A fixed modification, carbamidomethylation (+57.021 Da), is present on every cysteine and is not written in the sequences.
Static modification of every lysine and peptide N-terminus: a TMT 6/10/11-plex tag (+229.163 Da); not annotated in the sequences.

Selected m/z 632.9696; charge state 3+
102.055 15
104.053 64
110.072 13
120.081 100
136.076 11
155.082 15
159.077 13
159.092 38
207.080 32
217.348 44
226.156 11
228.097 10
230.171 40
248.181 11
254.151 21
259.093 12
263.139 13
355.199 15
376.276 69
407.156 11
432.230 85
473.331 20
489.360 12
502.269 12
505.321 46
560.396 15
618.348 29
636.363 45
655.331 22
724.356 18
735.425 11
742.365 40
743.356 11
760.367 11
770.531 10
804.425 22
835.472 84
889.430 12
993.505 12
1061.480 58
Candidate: YFDSFGDLSSASAIMG
Estimated probability: 0.90
Lower-ranked matches: none
Formula: C82[13C]4H126N17[15N]O28S
Calculated mass: 1895.8814 Da
Observed mass: 1895.887 Da
Residues the ladder does not order: Y1-D3, G6-D7, L8-I14, M15-G16
Fragment matches:
  120.081 immonium F
  104.053 immonium M
  1061.480 b7
  742.365 b4
  230.171 cleaved tag
  207.080 y2
  655.331 b3
  724.356 b4-H2O
  889.430 b5
  407.156 int DSFG
  136.076 immonium Y

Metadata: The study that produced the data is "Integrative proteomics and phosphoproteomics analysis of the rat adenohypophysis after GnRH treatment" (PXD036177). Species: Rattus norvegicus. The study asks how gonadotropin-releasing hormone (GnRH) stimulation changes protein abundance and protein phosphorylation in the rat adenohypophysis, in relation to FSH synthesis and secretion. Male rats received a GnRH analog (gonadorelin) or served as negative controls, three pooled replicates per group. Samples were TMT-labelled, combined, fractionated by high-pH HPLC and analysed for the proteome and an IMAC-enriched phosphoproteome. Sample details: material: adenohypophysis; multiplexed conditions: negative control and GnRH (gonadorelin) treated. Protein cleavage by trypsin. Fragmentation was carried out by HCD, with Q Exactive HF as the instrument.